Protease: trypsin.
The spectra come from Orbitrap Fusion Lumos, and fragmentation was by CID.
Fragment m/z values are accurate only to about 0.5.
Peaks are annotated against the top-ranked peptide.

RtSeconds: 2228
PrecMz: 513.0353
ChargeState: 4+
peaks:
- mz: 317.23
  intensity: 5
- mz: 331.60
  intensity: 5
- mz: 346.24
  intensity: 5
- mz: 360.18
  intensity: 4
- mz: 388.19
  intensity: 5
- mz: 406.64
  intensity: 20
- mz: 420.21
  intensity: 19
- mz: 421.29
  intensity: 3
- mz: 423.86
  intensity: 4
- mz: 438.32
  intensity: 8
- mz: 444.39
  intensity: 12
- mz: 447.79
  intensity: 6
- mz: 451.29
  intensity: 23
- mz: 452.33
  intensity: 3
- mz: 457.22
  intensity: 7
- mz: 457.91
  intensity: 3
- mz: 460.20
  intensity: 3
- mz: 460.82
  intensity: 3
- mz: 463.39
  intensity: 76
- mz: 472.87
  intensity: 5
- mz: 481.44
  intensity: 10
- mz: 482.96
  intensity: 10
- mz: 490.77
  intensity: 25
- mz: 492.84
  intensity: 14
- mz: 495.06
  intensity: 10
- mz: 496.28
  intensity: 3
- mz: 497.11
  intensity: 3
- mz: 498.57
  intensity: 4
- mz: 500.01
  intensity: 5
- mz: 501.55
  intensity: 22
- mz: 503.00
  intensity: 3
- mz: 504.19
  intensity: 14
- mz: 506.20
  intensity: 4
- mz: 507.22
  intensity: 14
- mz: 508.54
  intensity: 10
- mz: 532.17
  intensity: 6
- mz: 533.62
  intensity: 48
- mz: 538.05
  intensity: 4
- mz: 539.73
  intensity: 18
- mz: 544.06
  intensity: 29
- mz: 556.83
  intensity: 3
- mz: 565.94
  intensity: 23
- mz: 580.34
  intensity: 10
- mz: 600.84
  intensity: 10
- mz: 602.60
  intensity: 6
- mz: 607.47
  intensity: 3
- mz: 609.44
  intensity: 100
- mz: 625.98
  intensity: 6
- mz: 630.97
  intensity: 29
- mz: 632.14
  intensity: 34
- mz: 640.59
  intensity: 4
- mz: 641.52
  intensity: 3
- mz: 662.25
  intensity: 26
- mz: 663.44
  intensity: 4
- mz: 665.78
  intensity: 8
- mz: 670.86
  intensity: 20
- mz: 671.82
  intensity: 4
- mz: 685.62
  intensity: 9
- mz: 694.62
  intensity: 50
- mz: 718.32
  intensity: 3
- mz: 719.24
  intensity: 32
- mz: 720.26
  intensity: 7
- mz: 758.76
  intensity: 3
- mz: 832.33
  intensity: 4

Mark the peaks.
406.64 = y7 3+, 420.21 = b1, 421.29 = b1 13C, 444.39 = y8 3+, 451.29 = y1, 452.33 = y1 13C, 463.39 = y9 3+, 490.77 = b10 3+, 508.54 = p-H2O 4+, 544.06 = y11 3+, 565.94 = y6 2+, 580.34 = y2, 609.44 = y7 2+, 662.25 = b3, 663.44 = b3 13C, 665.78 = y8 2+, 670.86 = b9 2+, 694.62 = y9 2+, 719.24 = b4, 720.26 = b4 13C, 832.33 = b5

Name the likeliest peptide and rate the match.
[TMTpro]-DLEGLSQRHEEK[TMTpro] (prob. 0.99)

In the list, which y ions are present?
y1, y2, y6, y7, y8, y9 and y11.